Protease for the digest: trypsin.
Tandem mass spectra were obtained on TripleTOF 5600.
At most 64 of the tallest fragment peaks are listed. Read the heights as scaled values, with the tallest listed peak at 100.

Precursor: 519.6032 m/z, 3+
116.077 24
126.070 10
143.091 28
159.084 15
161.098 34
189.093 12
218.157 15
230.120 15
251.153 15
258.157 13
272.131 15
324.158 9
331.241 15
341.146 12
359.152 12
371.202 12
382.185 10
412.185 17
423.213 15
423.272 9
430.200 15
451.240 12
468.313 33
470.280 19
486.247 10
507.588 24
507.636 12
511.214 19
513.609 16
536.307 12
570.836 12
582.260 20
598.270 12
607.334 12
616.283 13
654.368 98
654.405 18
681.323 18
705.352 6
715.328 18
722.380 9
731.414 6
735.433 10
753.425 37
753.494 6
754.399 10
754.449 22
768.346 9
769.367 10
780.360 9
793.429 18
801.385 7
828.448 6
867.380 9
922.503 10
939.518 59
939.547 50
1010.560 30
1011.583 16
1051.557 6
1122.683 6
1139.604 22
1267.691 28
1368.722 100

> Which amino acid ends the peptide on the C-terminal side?
Residue: lysine (K).

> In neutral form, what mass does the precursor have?
M = (m/z − 1.00728) × 3 = 1555.788 Da.

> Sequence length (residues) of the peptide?
The peptide has 14 residues.

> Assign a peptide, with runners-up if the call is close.
STTGAEAWVWHLAK [99%]

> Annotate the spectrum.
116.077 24 unknown
126.070 10 unknown
143.091 28 unknown
159.084 15 unknown
161.098 34 a2
189.093 12 b2
218.157 15 y2
230.120 15 int TGA
251.153 15 int HL
258.157 13 unknown
272.131 15 b3-18
324.158 9 unknown
331.241 15 y3
341.146 12 unknown
359.152 12 unknown
371.202 12 unknown
382.185 10 unknown
412.185 17 unknown
423.213 15 int VWH
423.272 9 unknown
430.200 15 unknown
451.240 12 unknown
468.313 33 y4
470.280 19 y7^2
486.247 10 int EAWV
507.588 24 unknown
507.636 12 unknown
511.214 19 unknown
513.609 16 precursor-18^3
536.307 12 int VWHL
570.836 12 unknown
582.260 20 unknown
598.270 12 unknown
607.334 12 unknown
616.283 13 unknown
654.368 98 y5
654.405 18 unknown
681.323 18 unknown
705.352 6 unknown
715.328 18 unknown
722.380 9 unknown
731.414 6 unknown
735.433 10 unknown
753.425 37 y6
753.494 6 unknown
754.399 10 unknown
754.449 22 unknown
768.346 9 unknown
769.367 10 unknown
780.360 9 unknown
793.429 18 unknown
801.385 7 unknown
828.448 6 unknown
867.380 9 unknown
922.503 10 y7-17
939.518 59 y7
939.547 50 unknown
1010.560 30 y8
1011.583 16 unknown
1051.557 6 unknown
1122.683 6 unknown
1139.604 22 y9
1267.691 28 y11
1368.722 100 y12

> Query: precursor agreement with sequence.
The theoretical value, m/z 519.6001, yields a relative error of +6.1 ppm.

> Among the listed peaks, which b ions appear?
b2.

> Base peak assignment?
The peak at m/z 1368.722 is assigned to y12, which represents the last 12 residues (TGAEAWVWHLAK), charge 1+.